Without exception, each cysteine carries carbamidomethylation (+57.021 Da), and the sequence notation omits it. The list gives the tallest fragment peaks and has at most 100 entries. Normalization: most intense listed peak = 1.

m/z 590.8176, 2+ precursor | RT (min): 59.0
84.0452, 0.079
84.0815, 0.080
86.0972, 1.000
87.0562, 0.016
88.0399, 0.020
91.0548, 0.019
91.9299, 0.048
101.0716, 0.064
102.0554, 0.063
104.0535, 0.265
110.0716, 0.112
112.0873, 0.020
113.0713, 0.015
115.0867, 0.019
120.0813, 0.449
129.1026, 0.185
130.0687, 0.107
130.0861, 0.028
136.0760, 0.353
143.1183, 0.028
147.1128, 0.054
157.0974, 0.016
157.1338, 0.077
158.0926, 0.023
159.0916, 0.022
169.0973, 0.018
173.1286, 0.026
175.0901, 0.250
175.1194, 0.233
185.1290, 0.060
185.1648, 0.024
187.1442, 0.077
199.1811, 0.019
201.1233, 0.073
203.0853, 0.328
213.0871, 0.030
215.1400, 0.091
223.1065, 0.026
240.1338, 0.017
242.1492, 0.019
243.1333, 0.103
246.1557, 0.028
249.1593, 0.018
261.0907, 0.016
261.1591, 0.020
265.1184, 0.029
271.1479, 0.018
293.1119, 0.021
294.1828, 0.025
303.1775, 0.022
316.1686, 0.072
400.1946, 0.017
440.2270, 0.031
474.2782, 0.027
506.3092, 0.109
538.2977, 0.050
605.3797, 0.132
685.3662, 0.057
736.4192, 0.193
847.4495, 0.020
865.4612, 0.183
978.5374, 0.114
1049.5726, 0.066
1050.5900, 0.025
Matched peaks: y1 (175.1194), y2 (246.1557), y4 (506.3092), y5 (605.3797), y6 (736.4192), y7 (865.4612), y8 (978.5374), y9 (1049.5726), b2 (203.0853), b3 (316.1686), y1-NH3 (158.0926), y7-H2O (847.4495), a2 (175.0901), AL-CO internal (157.1338), AL internal (185.1290), LE-CO internal (215.1400), LE internal (243.1333), EM internal (261.0907), FL internal (261.1591), immonium E-H2O (84.0452), immonium L/I (86.0972), immonium E (102.0554), immonium M (104.0535), immonium R-NH3 (112.0873), immonium F (120.0813)
Potential peptides:
1. MALEMVFLAR - confident
Chemical formula: C53H89N13O13S2
Calculated monoisotopic mass: 1179.6144 Da
Explained intensity: 68%
Neutral mass: 1179.621 Da
Order not shown by the fragments: F7-L8

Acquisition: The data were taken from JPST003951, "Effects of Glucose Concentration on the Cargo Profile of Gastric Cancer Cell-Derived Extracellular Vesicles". The sample is from Mus musculus. Sample conditions: strain: GAN-KP gastric cancer cells; material: extracellular vesicles from conditioned medium. The proteins underwent trypsin digestion. The data come from Q Exactive.